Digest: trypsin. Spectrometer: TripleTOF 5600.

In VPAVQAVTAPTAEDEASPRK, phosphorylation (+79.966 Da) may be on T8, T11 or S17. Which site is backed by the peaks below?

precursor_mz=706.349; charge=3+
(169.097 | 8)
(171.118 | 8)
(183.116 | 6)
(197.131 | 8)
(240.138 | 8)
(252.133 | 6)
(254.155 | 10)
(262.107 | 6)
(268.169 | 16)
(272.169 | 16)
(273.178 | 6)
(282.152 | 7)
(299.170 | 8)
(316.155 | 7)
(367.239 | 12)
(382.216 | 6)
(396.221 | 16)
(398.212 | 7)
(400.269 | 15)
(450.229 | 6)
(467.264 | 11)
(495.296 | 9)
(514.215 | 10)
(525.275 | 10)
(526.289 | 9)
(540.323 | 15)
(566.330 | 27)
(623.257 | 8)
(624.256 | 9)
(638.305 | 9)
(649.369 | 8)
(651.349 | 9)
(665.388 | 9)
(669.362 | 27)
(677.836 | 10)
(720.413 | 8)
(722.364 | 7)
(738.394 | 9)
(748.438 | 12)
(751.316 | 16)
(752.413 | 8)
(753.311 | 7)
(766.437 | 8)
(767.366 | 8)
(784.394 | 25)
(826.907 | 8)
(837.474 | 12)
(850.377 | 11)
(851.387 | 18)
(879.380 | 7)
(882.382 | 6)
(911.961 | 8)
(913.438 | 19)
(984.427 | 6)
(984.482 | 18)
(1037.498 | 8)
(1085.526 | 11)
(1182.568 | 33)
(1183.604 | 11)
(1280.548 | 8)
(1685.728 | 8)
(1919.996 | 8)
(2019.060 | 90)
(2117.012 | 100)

y5 at 638.305 and y7 at 882.382 can be explained by S17 but not by T11. Judged by y5 at 638.305, b8 at 766.437 and b9 at 837.474, the fit is to S17 and not to T8. The modification is located at S17, i.e. VPAVQAVTAPTAEDEAS[Phospho]PRK.

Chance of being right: 98%
Peak annotations: 197.131: b2, 268.169: b3, 367.239: b4, 400.269: y3, 467.264: int. PAVQA, 495.296: b5, 514.215: int. PTAED, 540.323: y5-H3PO4, 566.330: b6, 638.305: y5, 665.388: b7, 669.362: y6-H3PO4, 677.836: y13-H3PO4 2+, 748.438: b8-H2O, 766.437: b8, 767.366: y14-H2O 2+, 784.394: y7-H3PO4, 826.907: y16-H3PO4 2+, 837.474: b9, 882.382: y7, 911.961: y18-H3PO4 2+, 913.438: y8-H3PO4, 984.482: y9-H3PO4, 1085.526: y10-H3PO4, 1182.568: y11-H3PO4, 1280.548: y11, 1919.996: y19-H3PO4